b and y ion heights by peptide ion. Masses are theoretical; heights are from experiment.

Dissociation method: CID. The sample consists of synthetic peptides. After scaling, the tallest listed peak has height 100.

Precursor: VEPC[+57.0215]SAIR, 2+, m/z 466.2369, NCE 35
175.119/0.5 [y1]
223.640/0.1 [y4++]
229.118/16.6 [b2]
288.203/0.3 [y2]
326.171/0.2 [b3]
352.181/100.0 [y6++]
359.240/0.3 [y3]
416.703/0.7 [y7++]
446.272/0.6 [y4]
486.202/0.2 [b4]
573.234/0.2 [b5]
606.303/0.4 [y5]
644.271/0.2 [b6]
703.356/41.3 [y6]
757.355/0.5 [b7]
832.398/0.1 [y7]

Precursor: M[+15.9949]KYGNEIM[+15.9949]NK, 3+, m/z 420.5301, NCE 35
131.081/0.1 [y2++]
147.113/2.2 [y1]
204.599/0.4 [y3++]
248.615/0.7 [b4++]
261.141/15.3 [y4++]
261.156/15.3 [y2]
276.138/4.8 [b2]
305.636/3.5 [b5++]
325.663/3.5 [y5++]
370.158/26.0 [b6++]
382.684/5.9 [y6++]
408.191/100.0 [y3]
411.195/12.8 [y7++]
426.700/2.0 [b7++]
439.201/2.9 [b3]
492.726/12.3 [y8++]
496.222/24.9 [b4]
500.217/7.1 [b8++]
521.275/40.2 [y4]
556.774/17.2 [y9++]
557.239/17.2 [b9++]
610.265/4.7 [b5]
650.318/9.4 [y5]
739.308/11.5 [b6]
764.361/0.2 [y6]
821.382/0.2 [y7]
852.392/0.3 [b7]
984.445/0.1 [y8]
999.427/0.1 [b8]

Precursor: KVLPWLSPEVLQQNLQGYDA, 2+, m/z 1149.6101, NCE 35
341.255/9.4 [b3]
368.145/1.4 [y3]
425.167/1.5 [y4]
438.307/1.3 [b4]
553.225/19.9 [y5]
575.337/0.3 [b10++]
624.387/18.8 [b5]
631.879/0.8 [b11++]
666.309/16.6 [y6]
737.471/97.4 [b6]
759.938/4.0 [b13++]
780.352/14.0 [y7]
824.503/100.0 [b7]
873.501/20.1 [b15++]
908.411/20.8 [y8]
921.556/4.1 [b8]
937.530/42.9 [b16++]
966.041/17.7 [b17++]
1036.469/31.0 [y9]
1047.573/61.6 [b18++]
1050.598/34.4 [b9]
1105.086/59.0 [b19++]
1248.622/8.1 [y11]
1262.751/61.2 [b11]
1377.664/1.1 [y12]
1390.809/38.8 [b12]
1474.717/71.2 [y13]
1518.868/31.3 [b13]
1561.749/58.6 [y14]
1632.911/13.2 [b14]
1674.833/11.3 [y15]
1745.995/35.4 [b15]
1860.913/0.9 [y16]
1874.053/3.2 [b16]
1931.075/0.2 [b17]
1957.965/39.8 [y17]

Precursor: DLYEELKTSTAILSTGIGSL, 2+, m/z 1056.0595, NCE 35
389.239/2.4 [y4]
392.182/1.4 [b3]
446.261/11.9 [y5]
521.224/2.5 [b4]
547.309/9.3 [y6]
626.309/2.2 [b11++]
634.341/20.0 [y7]
650.267/5.1 [b5]
682.851/3.4 [b12++]
731.430/3.0 [y15++]
739.393/5.1 [b13++]
747.425/76.1 [y8]
763.351/14.4 [b6]
833.433/5.3 [b15++]
860.472/100.0 [y17++]
860.509/100.0 [y9]
891.446/10.5 [b7]
918.485/14.3 [b17++]
931.546/17.6 [y10]
942.004/9.0 [y18++]
946.996/9.8 [b18++]
990.512/45.0 [b19++]
992.494/16.2 [b8]
998.546/19.9 [y19++]
1032.594/16.9 [y11]

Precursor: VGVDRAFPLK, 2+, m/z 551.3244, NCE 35
157.097/0.2 [b2]
256.166/1.1 [b3]
260.197/3.9 [y2]
264.150/0.2 [b5++]
288.181/0.3 [y5++]
357.250/44.2 [y3]
366.232/4.9 [y6++]
371.193/8.9 [b4]
373.203/2.4 [b7++]
421.730/13.8 [b8++]
423.745/2.4 [y7++]
473.279/6.5 [y8++]
478.272/2.1 [b9++]
501.790/21.7 [y9++]
504.318/6.1 [y4]
527.294/5.4 [b5]
575.355/2.9 [y5]
598.331/6.3 [b6]
731.456/16.1 [y6]
745.399/100.0 [b7]
842.452/2.9 [b8]
846.483/5.3 [y7]
945.552/2.6 [y8]
955.536/69.4 [b9]
1002.573/2.7 [y9]

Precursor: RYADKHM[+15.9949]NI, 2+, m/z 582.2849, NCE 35
246.145/3.2 [y2]
320.172/1.7 [b2]
386.198/11.3 [b6++]
391.209/5.0 [b3]
393.180/23.1 [y3]
459.716/34.2 [b7++]
504.234/10.8 [y8++]
506.236/100.0 [b4]
516.738/29.9 [b8++]
530.239/77.3 [y4]
634.331/80.5 [b5]
658.334/44.8 [y5]
771.390/34.7 [b6]
773.361/2.8 [y6]
844.398/1.0 [y7]
918.425/4.2 [b7]
1007.461/1.8 [y8]